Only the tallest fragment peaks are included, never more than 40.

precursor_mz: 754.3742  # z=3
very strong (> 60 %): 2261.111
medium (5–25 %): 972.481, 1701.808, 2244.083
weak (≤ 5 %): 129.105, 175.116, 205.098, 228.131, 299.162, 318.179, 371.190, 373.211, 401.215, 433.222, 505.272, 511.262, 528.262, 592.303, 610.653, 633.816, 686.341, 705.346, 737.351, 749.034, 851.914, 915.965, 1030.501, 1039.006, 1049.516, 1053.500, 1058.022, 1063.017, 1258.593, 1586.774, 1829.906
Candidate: FGLNKDLGFSEHDRNENIR, firm
Mods: none
Explained intensity: 75%
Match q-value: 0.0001
Observed mass: 2260.101 Da
Residues the ladder does not order: F1-G2, G8-E11, H12-D13, R14-I18
Peak annotations: 2261.111 -> p, 1701.808 -> y14, 972.481 -> y16^2, 1586.774 -> y13, 737.351 -> y12^2, 1829.906 -> y15, 205.098 -> b2, 401.215 -> y6^2, 175.116 -> y1, 318.179 -> b3, 1053.500 -> y8

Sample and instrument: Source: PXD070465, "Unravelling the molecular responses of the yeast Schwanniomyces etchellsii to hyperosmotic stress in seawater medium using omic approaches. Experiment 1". Sample details: organism: Schwanniomyces etchellsii; strain: CECT 11406; material: yeast cells. The digesting enzyme was trypsin. Data acquired on TripleTOF 6600+.